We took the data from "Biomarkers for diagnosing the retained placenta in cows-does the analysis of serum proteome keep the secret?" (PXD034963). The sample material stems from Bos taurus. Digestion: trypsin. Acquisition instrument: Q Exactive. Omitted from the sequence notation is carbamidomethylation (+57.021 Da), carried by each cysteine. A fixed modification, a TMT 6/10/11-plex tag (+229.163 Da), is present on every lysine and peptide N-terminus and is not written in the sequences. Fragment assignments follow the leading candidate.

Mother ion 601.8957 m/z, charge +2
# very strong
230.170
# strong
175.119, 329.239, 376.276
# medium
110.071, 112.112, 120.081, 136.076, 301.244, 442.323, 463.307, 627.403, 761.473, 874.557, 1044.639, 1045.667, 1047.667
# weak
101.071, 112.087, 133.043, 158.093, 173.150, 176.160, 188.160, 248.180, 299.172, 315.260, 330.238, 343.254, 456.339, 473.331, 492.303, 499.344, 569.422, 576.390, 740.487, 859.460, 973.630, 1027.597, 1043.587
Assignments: {"101.071": "imm Q", "230.170": "intact tag", "299.172": "internal LGQ", "301.244": "a1", "329.239": "b1", "376.276": "y1", "442.323": "b2", "463.307": "y2", "499.344": "b3", "576.390": "y3", "627.403": "b4", "740.487": "b5", "761.473": "y5", "874.557": "y6"}
Suggested sequence: VLGQISK 0.99
Modifications: only the fixed ones | Chemical formula: C49[13C]8H101N11[15N]2O14 | Monoisotopic mass: 1201.7800 Da | Precursor error: -2.6 ppm | Share of listed intensity explained: 53% | Protein match: Complement component 5 (C5, A0A0F6QMJ3) | Protein positions: 1085-1091 | Precursor neutral mass: 1201.777 Da | Stretches of unproven order: none